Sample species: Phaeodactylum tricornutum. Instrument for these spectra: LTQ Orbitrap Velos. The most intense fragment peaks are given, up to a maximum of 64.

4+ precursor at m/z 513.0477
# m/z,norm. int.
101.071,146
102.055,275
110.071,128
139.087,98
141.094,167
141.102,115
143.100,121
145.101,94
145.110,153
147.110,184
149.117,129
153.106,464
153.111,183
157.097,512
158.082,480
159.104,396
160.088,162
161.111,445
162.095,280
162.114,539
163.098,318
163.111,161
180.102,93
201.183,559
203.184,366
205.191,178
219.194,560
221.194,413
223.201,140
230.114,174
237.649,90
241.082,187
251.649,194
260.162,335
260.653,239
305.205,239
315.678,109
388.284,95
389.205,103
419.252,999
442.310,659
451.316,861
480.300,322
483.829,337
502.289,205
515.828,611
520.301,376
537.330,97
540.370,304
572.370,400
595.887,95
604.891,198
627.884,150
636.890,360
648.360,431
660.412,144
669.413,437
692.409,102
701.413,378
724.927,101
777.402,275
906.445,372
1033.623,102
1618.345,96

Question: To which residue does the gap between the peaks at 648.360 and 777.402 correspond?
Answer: The spacing comes out at 129.042. That corresponds to glutamate (E), residue mass 129.043.

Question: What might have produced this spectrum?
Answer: [+304.2054]-NTQEELM[+15.9949]K[+304.2054]K[+304.2054]
ID confidence: 0.99

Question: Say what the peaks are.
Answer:
451.316,y1+
442.310,y2++
515.828,y3++
572.370,y4++
636.890,y5++
701.413,y6++
419.252,b1+
520.301,b2+
648.360,b3+
777.402,b4+
906.445,b5+
483.829,y3-CH4SO++
540.370,y4-CH4SO++
604.891,y5-CH4SO++
627.884,y5-H2O++
669.413,y6-CH4SO++
692.409,y6-H2O++
502.289,b2-H2O+
101.071,imm(Q)
102.055,imm(E)

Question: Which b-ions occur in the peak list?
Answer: b1, b2, b3, b4 and b5.

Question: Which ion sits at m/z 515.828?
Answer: What appears at m/z 515.828 is y3++, namely the last 3 residues (MKK), charge 2+.

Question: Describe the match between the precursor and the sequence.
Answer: Computed m/z 513.0499, giving -4.2 ppm error.

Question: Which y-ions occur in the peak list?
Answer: y1, y2, y3, y4, y5 and y6.